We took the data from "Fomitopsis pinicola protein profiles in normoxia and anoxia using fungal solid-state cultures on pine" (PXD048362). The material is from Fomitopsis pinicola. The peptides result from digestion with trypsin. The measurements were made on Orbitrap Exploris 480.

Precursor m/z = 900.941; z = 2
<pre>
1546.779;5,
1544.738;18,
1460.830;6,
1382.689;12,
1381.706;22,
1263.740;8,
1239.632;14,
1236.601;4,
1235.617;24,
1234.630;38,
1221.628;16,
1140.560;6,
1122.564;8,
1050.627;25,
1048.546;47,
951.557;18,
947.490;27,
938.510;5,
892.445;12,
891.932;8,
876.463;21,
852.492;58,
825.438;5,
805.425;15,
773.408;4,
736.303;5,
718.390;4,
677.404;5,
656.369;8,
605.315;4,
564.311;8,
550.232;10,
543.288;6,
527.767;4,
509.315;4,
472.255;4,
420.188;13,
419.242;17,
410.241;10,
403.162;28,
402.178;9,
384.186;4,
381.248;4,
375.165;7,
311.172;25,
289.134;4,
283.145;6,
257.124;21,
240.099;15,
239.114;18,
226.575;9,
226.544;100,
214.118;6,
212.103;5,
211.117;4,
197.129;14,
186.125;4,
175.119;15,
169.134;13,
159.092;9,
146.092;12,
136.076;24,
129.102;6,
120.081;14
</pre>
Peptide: QQYFWTAASLADIMR (prob. 0.99)
Chemical formula: C82H121N21O23S
Calculated monoisotopic mass: 1799.8665 Da
Share of listed intensity explained: 45%
Bond coverage: 11 of 14
Residues whose order the peaks leave open: A11-D12, I13-M14
Annotated peaks: y(1) 175.119, y(3) 419.242, y(5) 605.315, y(6) 718.390, y(7) 805.425, y(8) 876.463, y(9) 947.490, y(10) 1048.546, y(11) 1234.630, y(12) 1381.706, y(13) 1544.738, b(2) 257.124, b(3) 420.188, y(2)-NH3 289.134, b(2)-H2O 239.114, b(2)-NH3 240.099, b(3)-H2O 402.178, b(3)-NH3 403.162, b(4)-NH3 550.232, b(5)-NH3 736.303, precursor-H2O++ 891.932, F immonium 120.081, Y immonium 136.076, W immonium 159.092